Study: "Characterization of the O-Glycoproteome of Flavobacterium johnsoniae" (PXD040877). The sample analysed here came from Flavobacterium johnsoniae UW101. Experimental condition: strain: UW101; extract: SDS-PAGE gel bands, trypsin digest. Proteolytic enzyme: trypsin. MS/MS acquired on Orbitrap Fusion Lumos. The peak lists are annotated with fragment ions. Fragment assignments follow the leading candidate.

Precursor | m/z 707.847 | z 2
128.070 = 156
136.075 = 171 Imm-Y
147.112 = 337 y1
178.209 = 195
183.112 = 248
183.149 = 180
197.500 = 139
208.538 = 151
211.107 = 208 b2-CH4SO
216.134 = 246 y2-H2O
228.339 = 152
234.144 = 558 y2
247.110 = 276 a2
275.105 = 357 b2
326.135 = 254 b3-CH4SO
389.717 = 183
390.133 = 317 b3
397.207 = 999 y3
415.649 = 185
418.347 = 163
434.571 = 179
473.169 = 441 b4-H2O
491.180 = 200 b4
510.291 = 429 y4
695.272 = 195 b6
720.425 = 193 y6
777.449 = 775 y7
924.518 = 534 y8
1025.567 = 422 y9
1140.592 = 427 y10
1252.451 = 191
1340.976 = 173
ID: [Delta:H(2)C(2)]-M[Oxidation]TDTFGPIIYSK, probability 85%
Calculated monoisotopic mass: 1413.6850 Da | Bonds covered: 9 of 11 | Protein match: RagB/SusD domain protein (Fjoh_4558, A5FB66) | Species: Flavobacterium johnsoniae | Order not shown by the fragments: M1-T2, P7-I8